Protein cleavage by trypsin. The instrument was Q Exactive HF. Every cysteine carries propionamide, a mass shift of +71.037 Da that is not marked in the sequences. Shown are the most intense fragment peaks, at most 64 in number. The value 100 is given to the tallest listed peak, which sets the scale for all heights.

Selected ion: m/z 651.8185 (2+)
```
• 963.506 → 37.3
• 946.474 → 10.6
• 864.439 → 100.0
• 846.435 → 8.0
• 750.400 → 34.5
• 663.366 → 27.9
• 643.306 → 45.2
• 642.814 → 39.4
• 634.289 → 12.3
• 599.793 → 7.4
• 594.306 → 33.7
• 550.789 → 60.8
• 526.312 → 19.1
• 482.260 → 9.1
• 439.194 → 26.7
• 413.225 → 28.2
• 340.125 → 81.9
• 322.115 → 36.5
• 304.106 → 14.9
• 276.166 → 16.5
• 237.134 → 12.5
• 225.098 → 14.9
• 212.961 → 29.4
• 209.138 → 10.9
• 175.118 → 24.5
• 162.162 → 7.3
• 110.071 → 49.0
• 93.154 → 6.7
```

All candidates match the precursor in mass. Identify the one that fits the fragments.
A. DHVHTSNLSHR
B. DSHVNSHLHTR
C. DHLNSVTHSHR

Candidate B.

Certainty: 99%
Fragment matches: 864.439: y7; 340.125: b3; 550.789: y9(2+); 110.071: Imm-H; 643.306: p-17(2+); 642.814: p-18(2+); 963.506: y8; 322.115: b3-18; 750.400: y6; 594.306: y10(2+); 413.225: y3; 663.366: y5; 439.194: b4; 175.118: y1; 526.312: y4; 276.166: y2; 225.098: int. SH; 237.134: int. HV; 209.138: int. HV-28; 946.474: y8-17; 482.260: y8(2+); 846.435: y7-18